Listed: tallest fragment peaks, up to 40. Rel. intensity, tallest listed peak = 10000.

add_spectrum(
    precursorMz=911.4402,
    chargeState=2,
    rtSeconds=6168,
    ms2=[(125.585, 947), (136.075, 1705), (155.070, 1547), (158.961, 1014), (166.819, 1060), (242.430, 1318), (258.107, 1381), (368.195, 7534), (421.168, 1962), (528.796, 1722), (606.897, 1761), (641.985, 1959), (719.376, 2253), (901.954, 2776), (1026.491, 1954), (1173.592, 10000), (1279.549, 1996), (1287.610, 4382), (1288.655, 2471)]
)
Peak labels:
719.376,y(6)
1173.592,y(10)
1287.610,y(11) +N
258.107,b(2) +QE
421.168,b(3) +Y
136.075,Y immonium
Call: QEYLNPVEENPFVSR as its M+1 isotope
Posterior probability: 75%
Observed mass: 1820.866 Da (M+1 peak)

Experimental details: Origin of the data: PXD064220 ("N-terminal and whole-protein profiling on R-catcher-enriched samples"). Taxonomy: Homo sapiens. The study purifies N-terminally arginylated proteins and their interacting partners from human cell lines (HMEC and T-47D) using the R-catcher affinity reagent. The enriched proteins are profiled by N-terminomics and whole-protein proteomics. These runs are the whole-protein (global) analysis, split into high-pH reversed-phase fractions across four samples. Sample conditions: material: cell line lysate, R-catcher-enriched proteins; treatment: R-catcher pull-down (N-terminal arginylation binder); extract: whole-protein tryptic digest, high-pH RPLC fractionated; fraction: high-pH fraction 12. enzyme=trypsin. The instrument was Q Exactive, and the fragmentation method was HCD.